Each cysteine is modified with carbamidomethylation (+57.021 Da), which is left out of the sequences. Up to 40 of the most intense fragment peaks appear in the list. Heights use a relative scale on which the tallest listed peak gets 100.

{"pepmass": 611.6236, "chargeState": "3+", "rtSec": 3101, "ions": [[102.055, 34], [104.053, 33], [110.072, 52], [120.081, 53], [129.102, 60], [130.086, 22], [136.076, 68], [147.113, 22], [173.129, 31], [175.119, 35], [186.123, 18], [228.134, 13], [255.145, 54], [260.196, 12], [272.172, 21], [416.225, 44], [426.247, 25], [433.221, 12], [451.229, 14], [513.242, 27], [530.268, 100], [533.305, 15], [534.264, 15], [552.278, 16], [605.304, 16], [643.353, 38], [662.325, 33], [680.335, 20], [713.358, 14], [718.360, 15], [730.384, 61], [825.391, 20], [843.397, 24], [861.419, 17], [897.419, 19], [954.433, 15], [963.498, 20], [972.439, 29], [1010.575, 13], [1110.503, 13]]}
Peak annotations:
* 175.119 = y1 +R
* 272.172 = y2 +P
* 416.225 = y4 +GS
* 530.268 = y5 +N
* 643.353 = y6 +L
* 730.384 = y7 +S
* 861.419 = y8 +M
* 451.229 = b4
* 552.278 = b5 +T
* 680.335 = b7 +AG
* 843.397 = b8 +Y
* 972.439 = b9 +E
* 255.145 = y2-NH3
* 513.242 = y5-NH3
* 713.358 = y7-NH3
* 433.221 = b4-H2O
* 534.264 = b5-H2O
* 605.304 = b6-H2O
* 662.325 = b7-H2O
* 825.391 = b8-H2O
* 954.433 = b9-H2O
* 102.055 = a1
* 228.134 = LN internal
* 104.053 = imm(M)
* 110.072 = imm(H)
* 136.076 = imm(Y)
Proposed sequence: EALHTAGYEMSLNGSPR 99%
Mods: none | Calculated monoisotopic mass: 1831.8523 Da | Precursor mass error: -1.8 ppm | Share of listed intensity explained: 71% | Bonds covered: 11 of 16 | Source protein: Actin-binding LIM protein 3 (ABLIM3, O94929) | Measured neutral mass: 1831.849 Da | Order taken from the database: E1-H4, A6-G7, G14-S15

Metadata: Sample species: Homo sapiens. Conditions of this sample: material: fibroblast cells; treatment: interleukin 1-beta; extract: nuclear protein fraction; method: data-dependent LC-MS/MS, Q Exactive, label-free. Protease: trypsin. Spectra were acquired by HCD fragmentation.